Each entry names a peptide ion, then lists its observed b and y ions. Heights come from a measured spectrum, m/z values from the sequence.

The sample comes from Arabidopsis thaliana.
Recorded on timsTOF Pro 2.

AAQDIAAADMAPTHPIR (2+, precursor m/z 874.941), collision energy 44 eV
386.167 82 b(4)
499.251 92 b(5)
522.315 30 y(4)
570.288 54 b(6)
641.325 88 b(7)
712.362 57 b(8)
720.415 71 y(6)
791.452 49 y(7)
922.493 70 y(8)
1037.520 100 y(9)
1108.557 63 y(10)
1179.594 50 y(11)
1250.631 72 y(12)
1363.715 50 y(13)
1364.626 45 b(14)

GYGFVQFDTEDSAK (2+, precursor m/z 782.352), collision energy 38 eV
278.114 60 b(3)
425.182 80 b(4)
524.250 100 b(5)
650.299 70 y(6)
652.309 36 b(6)
765.326 86 y(7)
912.395 43 y(8)
914.404 40 b(8)
1040.453 61 y(9)
1139.521 45 y(10)
1343.611 84 y(12)

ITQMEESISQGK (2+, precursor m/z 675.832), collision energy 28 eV
343.198 75 b(3)
419.225 8 y(4)
474.238 54 b(4)
532.309 36 y(5)
603.281 50 b(5)
619.341 30 y(6)
732.323 51 b(6)
748.384 91 y(7)
819.355 95 b(7)
877.426 100 y(8)
932.439 44 b(8)
1008.467 45 y(9)
1136.525 68 y(10)
1237.573 89 y(11)

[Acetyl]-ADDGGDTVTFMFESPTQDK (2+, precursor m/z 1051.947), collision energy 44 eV
344.109 39 b(3)
458.152 52 b(5)
573.179 79 b(6)
588.299 53 y(5)
674.226 62 b(7)
675.331 40 y(6)
773.295 38 b(8)
804.373 100 y(7)
874.342 76 b(9)
951.442 57 y(8)
1082.482 76 y(9)
1152.451 68 b(11)
1229.551 61 y(10)
1330.598 53 y(11)
1429.667 63 y(12)

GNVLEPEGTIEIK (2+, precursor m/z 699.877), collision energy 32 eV
271.140 100 b(3)
384.224 24 b(4)
389.239 34 y(3)
502.324 58 y(4)
513.267 71 b(5)
603.371 31 y(5)
610.320 62 b(6)
660.393 22 y(6)
796.384 45 b(8)
886.488 91 y(8)
1015.531 41 y(9)
1128.615 50 y(10)

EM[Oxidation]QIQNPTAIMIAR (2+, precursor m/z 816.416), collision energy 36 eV
359.240 56 y(3)
405.144 49 b(3)
490.281 14 y(4)
518.228 25 b(4)
603.365 33 y(5)
646.286 38 b(5)
674.402 31 y(6)
760.329 21 b(6)
775.449 51 y(7)
872.502 100 y(8)
986.545 21 y(9)
1114.604 33 y(10)
1142.551 28 b(10)
1227.688 18 y(11)
1355.746 9 y(12)